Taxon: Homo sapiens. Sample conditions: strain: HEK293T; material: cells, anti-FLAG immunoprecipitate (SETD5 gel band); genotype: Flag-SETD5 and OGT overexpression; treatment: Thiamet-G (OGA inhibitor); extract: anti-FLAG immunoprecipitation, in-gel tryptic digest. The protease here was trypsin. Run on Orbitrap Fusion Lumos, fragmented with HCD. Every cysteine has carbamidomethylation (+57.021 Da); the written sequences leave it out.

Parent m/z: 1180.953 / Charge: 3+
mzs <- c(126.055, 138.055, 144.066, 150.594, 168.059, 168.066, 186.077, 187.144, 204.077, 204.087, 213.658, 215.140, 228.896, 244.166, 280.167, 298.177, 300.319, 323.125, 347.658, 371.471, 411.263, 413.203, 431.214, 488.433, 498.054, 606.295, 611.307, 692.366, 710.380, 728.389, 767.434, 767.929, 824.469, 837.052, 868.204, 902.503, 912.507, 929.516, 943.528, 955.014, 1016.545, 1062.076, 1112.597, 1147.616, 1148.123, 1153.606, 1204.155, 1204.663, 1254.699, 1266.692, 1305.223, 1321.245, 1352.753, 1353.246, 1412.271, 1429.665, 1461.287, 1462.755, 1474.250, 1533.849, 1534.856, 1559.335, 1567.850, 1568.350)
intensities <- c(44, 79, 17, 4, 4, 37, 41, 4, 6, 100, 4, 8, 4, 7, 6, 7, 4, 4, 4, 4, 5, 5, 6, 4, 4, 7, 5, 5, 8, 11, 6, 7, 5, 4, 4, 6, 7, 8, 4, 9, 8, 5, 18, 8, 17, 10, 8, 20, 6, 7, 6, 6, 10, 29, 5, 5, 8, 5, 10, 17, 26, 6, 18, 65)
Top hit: ITTDPTVLATTLNM[+15.9949]LPGLIHSPLICTTPK with O-linked sugar of composition HexNAc2 (+406.159 Da); the site is not settled, high, 90%
Peak annotations:
m/z 204.087: ox HexNAc
m/z 138.055: ox HexNAc fragment
m/z 186.077: ox HexNAc-H2O
m/z 168.066: ox HexNAc-2H2O
m/z 1353.246: y25++ isotope
m/z 1534.856: y14 isotope
m/z 1204.663: y22++ isotope
m/z 1567.850: Y0++
m/z 1148.123: y21++ isotope
m/z 144.066: ox HexNAc fragment
m/z 1533.849: y14
m/z 728.389: b7
m/z 1352.753: y25++
m/z 1153.606: y10
m/z 929.516: y8
m/z 215.140: b2
m/z 710.380: b7-H2O
m/z 1204.155: y22++
m/z 1147.616: y21++
m/z 1016.545: y9
m/z 606.295: y5
m/z 298.177: b3-H2O
m/z 912.507: b9
m/z 767.929: y14++ isotope
m/z 1266.692: y11
m/z 244.166: y2
m/z 767.434: y14++
m/z 431.214: b4
m/z 411.263: PTVL internal
m/z 611.307: b6-H2O
m/z 413.203: b4-H2O
m/z 187.144: a2